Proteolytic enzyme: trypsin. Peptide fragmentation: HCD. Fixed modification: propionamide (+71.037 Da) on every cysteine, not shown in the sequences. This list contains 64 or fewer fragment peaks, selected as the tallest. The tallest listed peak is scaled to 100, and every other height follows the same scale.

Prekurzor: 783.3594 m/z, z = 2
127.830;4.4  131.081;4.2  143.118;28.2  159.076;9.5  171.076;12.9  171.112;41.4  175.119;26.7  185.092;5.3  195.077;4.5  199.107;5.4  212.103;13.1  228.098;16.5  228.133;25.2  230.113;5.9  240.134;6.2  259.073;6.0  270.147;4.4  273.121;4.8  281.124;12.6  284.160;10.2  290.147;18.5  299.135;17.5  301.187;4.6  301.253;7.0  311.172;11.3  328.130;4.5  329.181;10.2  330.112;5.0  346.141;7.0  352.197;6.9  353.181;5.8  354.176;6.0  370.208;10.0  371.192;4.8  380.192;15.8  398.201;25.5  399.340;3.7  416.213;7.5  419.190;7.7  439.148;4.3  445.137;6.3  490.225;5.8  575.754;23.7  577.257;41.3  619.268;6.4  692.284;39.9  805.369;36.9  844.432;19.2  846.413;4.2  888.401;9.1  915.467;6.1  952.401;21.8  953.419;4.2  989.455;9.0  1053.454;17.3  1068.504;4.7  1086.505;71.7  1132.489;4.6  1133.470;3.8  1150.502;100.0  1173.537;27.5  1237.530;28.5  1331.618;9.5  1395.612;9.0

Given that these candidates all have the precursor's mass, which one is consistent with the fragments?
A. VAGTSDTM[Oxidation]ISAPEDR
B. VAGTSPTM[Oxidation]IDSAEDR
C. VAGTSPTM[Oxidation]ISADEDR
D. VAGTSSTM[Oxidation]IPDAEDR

B (VAGTSPTM[Oxidation]IDSAEDR). Matched b and y ions: 12 for A, 19 for B, 16 for C and 13 for D.

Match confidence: near certain, 99%
What each peak is:
| m/z | ion |
|---|---|
| 131.081 | int. GT-CO |
| 143.118 | a2 |
| 159.076 | int. GT |
| 171.112 | b2 |
| 175.119 | y1 |
| 185.092 | int. SP |
| 199.107 | int. PT |
| 212.103 | int. AGT-H2O |
| 228.133 | b3 |
| 230.113 | int. AGT |
| 273.121 | y2-NH3 |
| 290.147 | y2 |
| 301.187 | a4 |
| 311.172 | b4-H2O |
| 328.130 | int. PTM[Oxidation]-H2O |
| 329.181 | b4 |
| 346.141 | int. PTM[Oxidation] |
| 398.201 | b5-H2O |
| 416.213 | b5 |
| 419.190 | y3 |
| 490.225 | y4 |
| 575.754 | y10^2+ |
| 577.257 | y5 |
| 619.268 | y11^2+ |
| 692.284 | y6 |
| 805.369 | y7 |
| 888.401 | y8-CH4SO |
| 952.401 | y8 |
| 989.455 | b10 |
| 1053.454 | y9 |
| 1086.505 | y10-CH4SO |
| 1132.489 | y10-H2O |
| 1133.470 | y10-NH3 |
| 1150.502 | y10 |
| 1173.537 | y11-CH4SO |
| 1237.530 | y11 |
| 1395.612 | y13 |